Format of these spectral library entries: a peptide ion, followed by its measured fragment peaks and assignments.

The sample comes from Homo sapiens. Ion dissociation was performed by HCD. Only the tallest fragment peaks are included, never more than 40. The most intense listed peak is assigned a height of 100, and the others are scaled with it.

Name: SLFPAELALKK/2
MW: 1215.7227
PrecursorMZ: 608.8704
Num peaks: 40
118.09 8
120.08 96 immonium F
129.10 28 y1-H2O
130.09 5 y1-NH3
136.08 29
141.10 5
147.11 8 y1
171.11 7
173.13 64 a2
183.08 5
199.11 15
200.10 8
201.12 60 b2
217.13 5
233.16 5 internal LF-CO
251.11 8
261.16 4 internal LF
281.15 7
298.14 10 internal PAE
303.17 7
330.15 5
348.16 35
348.19 4 b3
388.29 5 y3
411.22 5 internal PAEL
435.28 46 y8^2
459.33 5 y4
482.26 16 internal PAELA
508.81 28 y9^2
567.35 5
572.41 6 y5
595.35 14 internal PAELAL
638.33 5
701.46 7 y6
723.44 6
751.42 9
772.49 18 y7
832.46 5
869.55 100 y8
1016.61 20 y9
Confidence: 99%

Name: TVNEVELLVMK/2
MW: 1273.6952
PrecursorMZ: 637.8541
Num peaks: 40
120.08 5
128.11 6
129.10 13 y1-H2O
130.09 4 y1-NH3
136.08 4
147.11 10 y1
173.13 100 a2
175.12 5
183.11 4 b2-H2O
197.13 4
199.07 4
201.12 26 b2
215.14 6 internal EL-CO
216.10 7 internal NE-CO
226.08 9 internal NE-H2O
229.12 5 internal EV
243.14 6 internal EL
244.09 15 internal NE
278.15 12 y2
279.15 4
298.14 4 b3-NH3
315.17 5 b3
325.15 5 internal VNE-H2O
342.21 5 internal VEL
343.16 9 internal VNE
356.22 5 internal ELL
377.22 8 y3
426.20 4 b4-H2O
435.27 6
455.29 6 internal VELL
472.21 4 internal NEVE
490.31 8 y4
585.28 4
603.39 8 y5
681.35 4
698.38 6
732.43 17 y6
831.51 13 y7
960.54 3 y8
1074.59 16 y9
Confidence: 99%

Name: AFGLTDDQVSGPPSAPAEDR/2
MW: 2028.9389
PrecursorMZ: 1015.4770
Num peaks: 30
111.64 4
120.08 8 immonium F
125.71 4
171.08 6
171.11 6 internal GL
175.12 9 y1
185.45 5
188.24 5
194.23 6
276.13 27 b3
290.15 7 y2
317.56 6
437.96 8
582.33 6
587.28 74 y5
658.32 8 y6
707.81 10
711.08 9
939.46 64 y9
996.47 54 y10
1059.11 10
1083.50 100 y11
1182.57 14 y12
1248.47 9
1540.70 11 y15
1612.79 10
1641.73 14 y16
1655.73 9
1817.78 9
1913.47 9
Confidence: 99%